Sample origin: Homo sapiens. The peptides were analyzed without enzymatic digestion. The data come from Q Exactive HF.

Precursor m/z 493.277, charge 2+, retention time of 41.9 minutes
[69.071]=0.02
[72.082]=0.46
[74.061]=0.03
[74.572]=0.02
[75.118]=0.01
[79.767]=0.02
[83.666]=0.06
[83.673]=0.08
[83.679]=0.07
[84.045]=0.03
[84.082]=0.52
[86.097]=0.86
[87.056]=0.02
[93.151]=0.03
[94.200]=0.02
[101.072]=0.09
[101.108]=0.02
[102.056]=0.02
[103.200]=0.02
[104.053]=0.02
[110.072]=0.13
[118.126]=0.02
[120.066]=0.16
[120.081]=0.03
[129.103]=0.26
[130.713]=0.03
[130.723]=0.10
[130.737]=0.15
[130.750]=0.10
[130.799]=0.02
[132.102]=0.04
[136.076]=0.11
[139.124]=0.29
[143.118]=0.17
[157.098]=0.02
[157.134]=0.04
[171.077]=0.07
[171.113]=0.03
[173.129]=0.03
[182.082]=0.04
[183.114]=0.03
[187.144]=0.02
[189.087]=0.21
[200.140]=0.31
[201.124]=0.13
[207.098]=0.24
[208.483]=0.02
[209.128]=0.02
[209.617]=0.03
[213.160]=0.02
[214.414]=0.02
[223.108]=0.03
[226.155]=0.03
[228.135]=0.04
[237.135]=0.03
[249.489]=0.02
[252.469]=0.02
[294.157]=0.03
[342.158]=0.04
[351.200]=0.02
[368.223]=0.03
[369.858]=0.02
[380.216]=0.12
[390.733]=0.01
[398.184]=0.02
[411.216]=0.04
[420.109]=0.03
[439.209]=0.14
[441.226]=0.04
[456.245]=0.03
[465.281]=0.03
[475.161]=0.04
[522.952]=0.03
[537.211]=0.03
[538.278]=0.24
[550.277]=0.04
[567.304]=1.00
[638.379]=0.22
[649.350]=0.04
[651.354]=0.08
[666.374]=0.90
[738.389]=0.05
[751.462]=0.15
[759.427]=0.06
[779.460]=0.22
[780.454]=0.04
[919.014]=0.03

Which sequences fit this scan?
KPFGHVIST (prob. 0.99)

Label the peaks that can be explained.
72.082 -> imm V, 74.061 -> imm T, 84.082 -> imm K-17, 86.097 -> imm L/I, 101.108 -> a1, 102.056 -> y1-18, 110.072 -> imm H, 120.066 -> y1, 120.081 -> imm F, 173.129 -> int IS-28, 183.114 -> int IS-18, 189.087 -> y2-18, 201.124 -> int IS, 207.098 -> y2, 209.128 -> b2-17, 213.160 -> int VI, 226.155 -> b2, 237.135 -> int HV, 294.157 -> int GHV, 342.158 -> int FGH, 439.209 -> int PFGH, 441.226 -> int FGHV, 538.278 -> int PFGHV, 550.277 -> b5-17, 567.304 -> b5, 638.379 -> a6, 649.350 -> b6-17, 666.374 -> b6, 751.462 -> a7, 779.460 -> b7

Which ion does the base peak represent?
The ion b5 accounts for m/z 567.304: the first 5 residues (KPFGH), charge 1+.

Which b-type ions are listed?
b2, b5, b6 and b7.